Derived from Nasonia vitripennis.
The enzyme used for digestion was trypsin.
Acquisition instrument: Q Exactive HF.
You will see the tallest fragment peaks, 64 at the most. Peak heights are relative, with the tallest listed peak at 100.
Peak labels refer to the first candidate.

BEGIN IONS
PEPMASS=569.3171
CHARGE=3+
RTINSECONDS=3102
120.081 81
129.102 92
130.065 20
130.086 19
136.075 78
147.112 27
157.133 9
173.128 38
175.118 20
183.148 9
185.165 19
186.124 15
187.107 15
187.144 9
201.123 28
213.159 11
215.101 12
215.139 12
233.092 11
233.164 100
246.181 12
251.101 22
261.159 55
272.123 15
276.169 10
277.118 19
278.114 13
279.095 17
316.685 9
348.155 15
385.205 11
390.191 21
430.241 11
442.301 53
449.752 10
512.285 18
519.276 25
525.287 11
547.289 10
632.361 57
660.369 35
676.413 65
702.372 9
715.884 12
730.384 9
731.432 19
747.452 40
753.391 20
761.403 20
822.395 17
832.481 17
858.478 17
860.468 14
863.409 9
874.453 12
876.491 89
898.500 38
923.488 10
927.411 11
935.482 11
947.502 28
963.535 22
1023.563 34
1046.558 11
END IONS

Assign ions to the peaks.
ion	m/z
y1 +K	147.112
y4 +EKD	519.276
y5 +I	632.361
y5²⁺	316.685
y6 +V	731.432
y7 +T	832.481
y8 +D	947.502
y9 +V	1046.558
y13²⁺	715.884
b2 +FK	276.169
b5 +DVG	547.289
b6 +L	660.369
b8 +VD	874.453
y1-H2O	129.102
y1-NH3	130.086
y3-NH3²⁺	187.107
internal DVG	272.123
internal DVGL	385.205
immonium F	120.081

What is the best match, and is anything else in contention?
* FKDVGLVDTVIEKDK (0.99)

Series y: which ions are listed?
y1, y4, y5, y6, y7, y8, y9 and y13.

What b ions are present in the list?
b2, b5, b6 and b8.

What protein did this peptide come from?
serine--tRNA ligase (100114394, A0A7M7G4X7), residues 27 to 41.

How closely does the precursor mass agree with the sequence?
The mass error is -0.2 ppm, as the calculated m/z is 569.3172.